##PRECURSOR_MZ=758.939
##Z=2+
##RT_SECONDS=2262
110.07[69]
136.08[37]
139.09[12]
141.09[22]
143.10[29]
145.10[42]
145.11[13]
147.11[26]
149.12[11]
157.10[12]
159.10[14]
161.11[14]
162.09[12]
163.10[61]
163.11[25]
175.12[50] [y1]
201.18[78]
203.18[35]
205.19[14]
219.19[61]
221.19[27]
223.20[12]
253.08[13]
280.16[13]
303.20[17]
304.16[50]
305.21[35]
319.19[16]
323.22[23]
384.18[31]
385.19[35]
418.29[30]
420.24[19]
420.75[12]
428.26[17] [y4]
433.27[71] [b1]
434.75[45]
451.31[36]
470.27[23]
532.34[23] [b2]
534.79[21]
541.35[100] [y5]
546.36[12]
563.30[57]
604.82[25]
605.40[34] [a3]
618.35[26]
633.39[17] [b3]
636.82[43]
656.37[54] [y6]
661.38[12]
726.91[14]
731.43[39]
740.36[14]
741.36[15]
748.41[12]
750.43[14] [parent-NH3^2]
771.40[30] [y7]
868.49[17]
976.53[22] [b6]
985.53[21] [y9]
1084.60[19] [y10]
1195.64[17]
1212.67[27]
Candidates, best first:
  (+304.21)-QVTIN(+0.98)DLPVGR (confident, 99%)
Modified residues: an iTRAQ 8-plex tag on the N-terminus and deamidation on N5 | Chemical formula: C59[13C]7H113N18[15N]O21 | Share of listed intensity explained: 26% | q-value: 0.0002 | Protein: thioredoxin-dependent peroxiredoxin (C7M84_012084, D0FH89) | Position in protein: 140-150 | Neutral mass: 1515.863 Da | Stretches of unproven order: P8-G10

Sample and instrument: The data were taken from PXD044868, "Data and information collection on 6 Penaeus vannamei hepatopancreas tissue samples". Sample origin: Penaeus vannamei. Shrimp (Penaeus vannamei) were injected with dsRNA against interferon regulatory factor (PvIRF) or control EGFP dsRNA, then infected with white spot syndrome virus 12 h later. Hepatopancreas was collected 12 h after infection, pooled into three subgroups per group, and profiled by iTRAQ quantitative proteomics. Conditions of this sample: material: hepatopancreas; treatment: white spot syndrome virus infection; time: 12 h post infection. The peptides come from proteins digested with trypsin. The mass spectrometer used for acquisition was Q Exactive HF.